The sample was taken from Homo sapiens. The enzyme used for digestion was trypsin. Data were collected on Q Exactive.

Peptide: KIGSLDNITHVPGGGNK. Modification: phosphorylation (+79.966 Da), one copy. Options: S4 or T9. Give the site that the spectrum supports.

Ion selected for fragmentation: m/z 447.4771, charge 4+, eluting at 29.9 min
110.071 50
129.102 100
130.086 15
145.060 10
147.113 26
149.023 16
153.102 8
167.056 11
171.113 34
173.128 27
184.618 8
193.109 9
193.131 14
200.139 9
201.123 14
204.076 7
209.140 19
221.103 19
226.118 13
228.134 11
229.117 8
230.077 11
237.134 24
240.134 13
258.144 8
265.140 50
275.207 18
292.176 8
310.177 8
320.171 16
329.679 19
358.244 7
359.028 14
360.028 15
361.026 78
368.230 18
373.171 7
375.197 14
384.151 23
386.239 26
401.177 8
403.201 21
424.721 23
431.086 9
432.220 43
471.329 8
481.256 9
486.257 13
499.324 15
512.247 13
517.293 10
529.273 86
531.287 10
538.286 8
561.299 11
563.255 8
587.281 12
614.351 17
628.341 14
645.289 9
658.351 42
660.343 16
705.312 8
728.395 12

With the modification on T9 there is a fit to b4 at 386.239, b5 at 499.324 and b6 at 614.351; with it on S4 there is not. Result: site T9, KIGSLDNIT(+79.97)HVPGGGNK.

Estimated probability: 99%
Labelled peaks: 110.07 = imm. H | 129.10 = y1-H2O | 130.09 = y1-NH3 | 147.11 = y1 | 184.62 = b4-H2O 2+ | 240.13 = int(IGS-H2O) | 258.14 = int(IGS) | 265.14 = y6 2+ | 358.24 = a4 | 368.23 = b4-H2O | 373.17 = int(GSLD) | 375.20 = y4 | 386.24 = b4 | 424.72 = y9-H3PO4 2+ | 432.22 = y5 | 471.33 = a5 | 499.32 = b5 | 512.25 = y6-NH3 | 529.27 = y6 | 531.29 = b10-H3PO4 2+ | 538.29 = y11-H3PO4 2+ | 614.35 = b6 | 628.34 = y7 | 728.40 = b7